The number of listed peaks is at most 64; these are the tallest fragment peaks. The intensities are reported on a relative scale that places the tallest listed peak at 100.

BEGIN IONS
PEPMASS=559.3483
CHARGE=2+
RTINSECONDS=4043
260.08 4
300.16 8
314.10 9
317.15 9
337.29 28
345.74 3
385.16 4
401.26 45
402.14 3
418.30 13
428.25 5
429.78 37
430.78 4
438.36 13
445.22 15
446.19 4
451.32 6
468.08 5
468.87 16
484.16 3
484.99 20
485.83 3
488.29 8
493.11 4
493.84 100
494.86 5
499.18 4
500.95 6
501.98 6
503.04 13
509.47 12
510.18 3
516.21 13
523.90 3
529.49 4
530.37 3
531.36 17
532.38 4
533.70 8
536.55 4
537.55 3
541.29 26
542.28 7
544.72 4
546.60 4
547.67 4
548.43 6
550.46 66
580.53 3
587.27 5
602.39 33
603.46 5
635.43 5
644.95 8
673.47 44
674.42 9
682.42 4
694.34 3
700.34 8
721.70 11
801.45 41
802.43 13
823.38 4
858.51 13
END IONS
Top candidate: (tmtpro)-ILAAQGQL
Chance of being right: 0.99
PTMs: a TMTpro tag on the N-terminus; Molecular formula: C44[13C]7H89N11[15N]2O14; Share of listed intensity explained: 41%; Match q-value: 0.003; From protein: Mitochondrial glutamate carrier 1 (SLC25A22, Q9H936); Precursor neutral mass: 1116.682 Da; Specificity: one end was not made by the enzyme; Stretches of unproven order: Q7-L8
Fragment ions: 550.46: parent-H2O++; 673.47: b4+; 801.45: b5+; 602.39: b3+; 531.36: b2+; 445.22: y4+; 858.51: b6+; 802.43: b5+ isotope; 418.30: b1+; 516.21: y5+; 674.42: b4+ isotope; 317.15: y3+; 700.34: y7+; 300.16: y3-NH3+; 603.46: b3+ isotope; 587.27: y6+; 428.25: y4-NH3+; 446.19: y4+ isotope; 532.38: b2+ isotope; 499.18: y5-NH3+; 260.08: y2+

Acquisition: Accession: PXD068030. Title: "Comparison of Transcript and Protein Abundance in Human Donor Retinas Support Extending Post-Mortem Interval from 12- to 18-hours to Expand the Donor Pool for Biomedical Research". The sample was taken from Homo sapiens. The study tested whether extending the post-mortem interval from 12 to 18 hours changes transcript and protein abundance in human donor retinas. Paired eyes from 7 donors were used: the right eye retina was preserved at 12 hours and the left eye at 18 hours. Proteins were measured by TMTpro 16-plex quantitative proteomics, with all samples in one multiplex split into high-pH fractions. Conditions of this sample: material: retina (macular punch inferior to fovea); mixed in multiplex: post-mortem interval 12 h and 18 h, 7 donors; fraction: high pH fraction 25% acetonitrile. Enzyme used for proteolysis: trypsin. Acquired on Orbitrap Eclipse with CID. Fragment m/z values are accurate only to about 0.5.